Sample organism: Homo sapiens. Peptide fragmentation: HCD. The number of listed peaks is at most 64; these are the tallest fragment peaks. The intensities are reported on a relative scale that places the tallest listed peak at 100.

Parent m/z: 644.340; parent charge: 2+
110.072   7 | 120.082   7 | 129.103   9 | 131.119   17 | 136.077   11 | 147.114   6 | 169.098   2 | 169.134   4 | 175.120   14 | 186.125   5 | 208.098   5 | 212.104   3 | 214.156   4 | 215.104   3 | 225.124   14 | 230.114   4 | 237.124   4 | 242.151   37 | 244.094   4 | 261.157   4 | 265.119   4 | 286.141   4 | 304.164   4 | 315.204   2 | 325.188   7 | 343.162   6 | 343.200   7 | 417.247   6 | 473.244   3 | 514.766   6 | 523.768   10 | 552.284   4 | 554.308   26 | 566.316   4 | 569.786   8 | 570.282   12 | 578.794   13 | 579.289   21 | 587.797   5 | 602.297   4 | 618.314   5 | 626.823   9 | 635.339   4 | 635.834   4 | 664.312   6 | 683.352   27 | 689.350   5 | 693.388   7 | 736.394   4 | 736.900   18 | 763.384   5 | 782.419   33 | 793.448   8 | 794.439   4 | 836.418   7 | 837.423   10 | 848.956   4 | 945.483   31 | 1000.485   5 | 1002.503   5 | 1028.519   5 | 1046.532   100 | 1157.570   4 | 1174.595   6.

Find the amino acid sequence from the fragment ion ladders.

Precursor m/z 644.340, charge 2+, neutral mass 1286.665 Da.

y series, C-terminal end first, starting from the mass of water plus a proton (19.018):
y1 175.120: +156.102 = R
y2 304.164: +129.044 = E
y3 417.247: +113.083 = L/I
y4 554.308: +137.061 = H
y5 683.352: +129.044 = E
y6 782.419: +99.067 = V
y7 945.483: +163.064 = Y
y8 1046.532: +101.049 = T
y9 1174.595: +128.063 = Q
Remainder from the last y ion to MH+: 113.08 = L/I

b ions read from the N-terminal end; the starting point is a proton (1.007):
b2 242.151: +241.144 = maybe L/I + Q; order not shown
b3 343.200: +101.049 = T

IQTYVEHIER matches; calculated mass 1286.662 Da. The ladders do not distinguish L from I.

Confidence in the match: very high, 99%
Labelled peaks: y1 at 175.120, y2 at 304.164, y3 at 417.247, y4 at 554.308, y5 at 683.352, y6 at 782.419, y7 at 945.483, y7²⁺ at 473.244, y8 at 1046.532, y8²⁺ at 523.768, y9 at 1174.595, y9²⁺ at 587.797, b2 at 242.151, b3 at 343.200, y8-H2O at 1028.519, y8-H2O²⁺ at 514.766, y9-NH3 at 1157.570, y9-H2O²⁺ at 578.794, y9-NH3²⁺ at 579.289, b2-NH3 at 225.124, b3-H2O at 325.188, a2 at 214.156, a3 at 315.204, prec-H2O²⁺ at 635.339, prec-NH3²⁺ at 635.834, int QT-H2O at 212.104, int QT at 230.114, int TY-CO at 237.124, int TY at 265.119, immonium H at 110.072, immonium Y at 136.077
Probably co-isolated: GDLYFANVEEK (2+, m/z 642.81): y1 at 147.114, b3 at 286.141, y5 at 618.314, y6 at 689.350, y7 at 836.418